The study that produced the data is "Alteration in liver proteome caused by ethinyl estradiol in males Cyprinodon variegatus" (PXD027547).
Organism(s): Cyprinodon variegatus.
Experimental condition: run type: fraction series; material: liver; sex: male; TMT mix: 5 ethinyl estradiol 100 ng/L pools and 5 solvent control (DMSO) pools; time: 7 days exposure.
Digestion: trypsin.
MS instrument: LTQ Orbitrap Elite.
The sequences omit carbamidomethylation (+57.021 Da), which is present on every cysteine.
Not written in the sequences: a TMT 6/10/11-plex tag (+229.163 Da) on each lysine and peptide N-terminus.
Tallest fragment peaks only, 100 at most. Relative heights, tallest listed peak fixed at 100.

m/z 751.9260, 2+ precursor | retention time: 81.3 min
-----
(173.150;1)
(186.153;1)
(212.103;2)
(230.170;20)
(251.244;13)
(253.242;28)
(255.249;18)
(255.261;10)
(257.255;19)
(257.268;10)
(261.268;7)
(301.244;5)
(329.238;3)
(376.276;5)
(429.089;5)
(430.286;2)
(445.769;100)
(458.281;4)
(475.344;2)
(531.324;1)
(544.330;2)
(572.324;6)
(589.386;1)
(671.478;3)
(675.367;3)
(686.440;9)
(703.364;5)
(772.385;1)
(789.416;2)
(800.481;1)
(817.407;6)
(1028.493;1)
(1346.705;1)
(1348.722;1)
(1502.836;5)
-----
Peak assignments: 376.276 y(1) +K, 475.344 y(2) +V, 589.386 y(3) +N, 686.440 y(4) +P, 800.481 y(5) +N, 329.238 b(1) +V, 458.281 b(2) +E, 572.324 b(3) +N, 703.364 b(4) +M, 817.407 b(5) +N, 1028.493 b(7) +PN, 301.244 a(1), 430.286 a(2), 544.330 a(3), 675.367 a(4), 789.416 a(5), 1502.836 parent, 230.170 cleaved tag
Proposed peptide: VENMNPNVK
Assignment confidence: 99%
Formula: C59[13C]8H113N15[15N]2O19S
Bond coverage: 8 of 8
Protein match: alanine transaminase (A0A3Q2CKY3)
Location: 526-534
Organism: Cyprinodon variegatus
Order not shown by the fragments: none